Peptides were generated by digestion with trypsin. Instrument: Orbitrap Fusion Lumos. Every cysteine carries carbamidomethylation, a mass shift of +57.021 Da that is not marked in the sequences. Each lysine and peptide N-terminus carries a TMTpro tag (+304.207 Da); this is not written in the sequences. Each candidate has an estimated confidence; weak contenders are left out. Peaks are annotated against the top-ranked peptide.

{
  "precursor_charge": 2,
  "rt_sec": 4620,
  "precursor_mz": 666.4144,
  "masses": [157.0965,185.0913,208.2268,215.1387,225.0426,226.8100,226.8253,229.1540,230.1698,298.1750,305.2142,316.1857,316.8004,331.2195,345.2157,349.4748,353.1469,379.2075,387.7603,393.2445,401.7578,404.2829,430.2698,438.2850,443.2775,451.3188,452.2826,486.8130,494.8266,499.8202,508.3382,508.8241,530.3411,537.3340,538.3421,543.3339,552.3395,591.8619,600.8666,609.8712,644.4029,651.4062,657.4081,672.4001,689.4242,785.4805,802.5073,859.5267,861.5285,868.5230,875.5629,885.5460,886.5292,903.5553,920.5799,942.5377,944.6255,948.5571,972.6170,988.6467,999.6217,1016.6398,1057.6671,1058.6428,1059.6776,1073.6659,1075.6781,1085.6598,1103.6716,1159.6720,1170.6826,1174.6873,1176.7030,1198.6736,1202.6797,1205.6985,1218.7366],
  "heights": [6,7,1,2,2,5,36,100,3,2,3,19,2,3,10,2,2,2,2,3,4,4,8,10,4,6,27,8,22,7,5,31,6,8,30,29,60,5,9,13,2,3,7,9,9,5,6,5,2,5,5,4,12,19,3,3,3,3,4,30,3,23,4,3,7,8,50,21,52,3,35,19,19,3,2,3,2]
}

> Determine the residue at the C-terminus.
It is leucine or isoleucine (L/I).

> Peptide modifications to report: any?
No reportable modification.

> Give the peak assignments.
{"y2 +PL": 229.1540, "y3 +S": 316.1857, "b3 +RVE": 689.4242, "b4 +I": 802.5073, "b4++": 401.7578, "b5 +T": 903.5553, "b5++": 452.2826, "b6 +L": 1016.6398, "b6++": 508.8241, "b7 +S": 1103.6716, "b7++": 552.3395, "b8++ +P": 600.8666, "y3-H2O": 298.1750, "b3-NH3": 672.4001, "b4-NH3": 785.4805, "b4-NH3++": 393.2445, "b5-H2O": 885.5460, "b5-NH3": 886.5292, "b5-H2O++": 443.2775, "b6-NH3": 999.6217, "b6-H2O++": 499.8202, "b7-H2O": 1085.6598, "b7-H2O++": 543.3339, "b8-H2O++": 591.8619, "a5": 875.5629, "a6": 988.6467, "a7": 1075.6781, "precursor-H2O++": 657.4081, "internal SP-CO": 157.0965, "internal SP": 185.0913, "internal IT": 215.1387, "whole tag": 305.2142}

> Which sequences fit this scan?
RVEITLSPL
How sure: 98%
Competing matches: none

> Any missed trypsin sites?
Cleavage was missed after R1, for a total of 1.

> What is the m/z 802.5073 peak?
The ion b4 gives the peak at m/z 802.5073; it corresponds to the first 4 residues (RVEI), charge 1+.

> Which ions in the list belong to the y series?
y2 and y3.